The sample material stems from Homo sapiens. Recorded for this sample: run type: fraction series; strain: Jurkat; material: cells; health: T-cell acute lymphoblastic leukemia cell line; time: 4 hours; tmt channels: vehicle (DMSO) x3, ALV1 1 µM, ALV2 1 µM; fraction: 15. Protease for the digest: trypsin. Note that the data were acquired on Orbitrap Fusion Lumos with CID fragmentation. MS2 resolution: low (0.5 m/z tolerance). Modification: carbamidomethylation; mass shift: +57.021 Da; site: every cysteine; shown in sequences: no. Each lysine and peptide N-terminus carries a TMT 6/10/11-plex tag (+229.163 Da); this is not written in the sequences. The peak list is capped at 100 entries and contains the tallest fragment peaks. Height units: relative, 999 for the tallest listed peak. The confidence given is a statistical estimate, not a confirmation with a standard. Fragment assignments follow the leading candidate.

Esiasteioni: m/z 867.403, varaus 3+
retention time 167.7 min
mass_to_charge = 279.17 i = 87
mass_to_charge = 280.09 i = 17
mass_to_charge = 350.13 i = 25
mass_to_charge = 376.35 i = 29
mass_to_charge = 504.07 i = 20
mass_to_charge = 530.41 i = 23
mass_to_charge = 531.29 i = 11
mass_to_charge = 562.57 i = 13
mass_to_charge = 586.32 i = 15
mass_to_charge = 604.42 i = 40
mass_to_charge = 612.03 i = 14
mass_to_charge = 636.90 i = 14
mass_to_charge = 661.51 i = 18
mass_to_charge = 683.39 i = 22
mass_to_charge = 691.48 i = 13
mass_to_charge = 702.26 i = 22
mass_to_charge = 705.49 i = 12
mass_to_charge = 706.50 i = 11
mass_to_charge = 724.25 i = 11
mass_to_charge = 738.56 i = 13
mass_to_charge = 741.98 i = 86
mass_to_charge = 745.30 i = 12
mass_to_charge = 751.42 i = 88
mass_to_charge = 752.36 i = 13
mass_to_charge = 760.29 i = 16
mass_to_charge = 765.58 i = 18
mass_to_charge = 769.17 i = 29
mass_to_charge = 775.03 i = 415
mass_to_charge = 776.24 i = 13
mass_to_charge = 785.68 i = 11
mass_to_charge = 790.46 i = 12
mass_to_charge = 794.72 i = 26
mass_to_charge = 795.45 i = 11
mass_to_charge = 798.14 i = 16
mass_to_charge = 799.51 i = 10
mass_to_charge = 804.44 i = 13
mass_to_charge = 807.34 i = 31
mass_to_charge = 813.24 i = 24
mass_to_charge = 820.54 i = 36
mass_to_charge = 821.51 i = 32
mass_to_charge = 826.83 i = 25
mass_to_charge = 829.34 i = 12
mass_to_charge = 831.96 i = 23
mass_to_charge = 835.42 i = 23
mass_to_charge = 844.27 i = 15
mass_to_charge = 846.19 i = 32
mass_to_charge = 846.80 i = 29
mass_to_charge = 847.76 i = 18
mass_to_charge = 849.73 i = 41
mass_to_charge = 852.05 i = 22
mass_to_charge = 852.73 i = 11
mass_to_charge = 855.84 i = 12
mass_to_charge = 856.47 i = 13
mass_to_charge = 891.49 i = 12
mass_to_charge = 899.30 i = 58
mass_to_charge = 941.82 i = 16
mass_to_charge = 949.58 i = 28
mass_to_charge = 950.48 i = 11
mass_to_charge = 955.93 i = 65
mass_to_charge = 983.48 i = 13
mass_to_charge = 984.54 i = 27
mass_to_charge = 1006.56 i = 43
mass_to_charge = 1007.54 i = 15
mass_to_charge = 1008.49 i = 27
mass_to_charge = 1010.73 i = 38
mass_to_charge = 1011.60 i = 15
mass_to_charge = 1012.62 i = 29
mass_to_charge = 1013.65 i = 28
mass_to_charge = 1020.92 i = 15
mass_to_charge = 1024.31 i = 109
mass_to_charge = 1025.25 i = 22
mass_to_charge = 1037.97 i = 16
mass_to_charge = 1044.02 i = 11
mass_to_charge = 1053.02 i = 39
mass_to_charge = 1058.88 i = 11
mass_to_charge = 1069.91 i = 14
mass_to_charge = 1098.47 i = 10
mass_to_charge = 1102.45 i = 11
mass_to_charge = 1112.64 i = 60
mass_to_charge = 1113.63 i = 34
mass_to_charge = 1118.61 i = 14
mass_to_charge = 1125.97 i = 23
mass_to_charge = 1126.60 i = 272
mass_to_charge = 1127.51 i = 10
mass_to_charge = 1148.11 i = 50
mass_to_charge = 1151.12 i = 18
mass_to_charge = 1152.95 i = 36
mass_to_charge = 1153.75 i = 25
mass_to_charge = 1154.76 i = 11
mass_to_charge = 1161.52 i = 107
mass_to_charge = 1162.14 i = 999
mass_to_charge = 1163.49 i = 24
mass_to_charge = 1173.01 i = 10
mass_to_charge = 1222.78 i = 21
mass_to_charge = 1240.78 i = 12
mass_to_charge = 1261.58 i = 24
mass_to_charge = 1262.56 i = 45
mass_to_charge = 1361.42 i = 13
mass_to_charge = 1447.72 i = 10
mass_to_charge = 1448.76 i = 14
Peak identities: 279.17: y2 | 350.13: y3 | 604.42: b4 | 751.42: b18(3+) | 775.03: b19(3+) | 820.54: b6 | 949.58: b7 | 950.48: b7 isotope | 1006.56: b8 | 1007.54: b8 isotope | 1024.31: b16(2+) | 1125.97: b18(2+) | 1161.52: b19(2+) | 1261.58: y10
Peptide: AFGVTDEGFSVCCHIHGFAPY
Estimated confidence: confident
Formula: C115[13C]4H167N28[15N]O33S2; Monoisotopic mass: 2599.1827 Da; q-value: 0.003; Protein: DNA polymerase delta catalytic subunit (POLD1, P28340); Neutral mass: 2599.187 Da; Residues whose order the peaks leave open: A1-V4, T5-D6, F9-V11, C12-H16, G17-F18, P20-Y21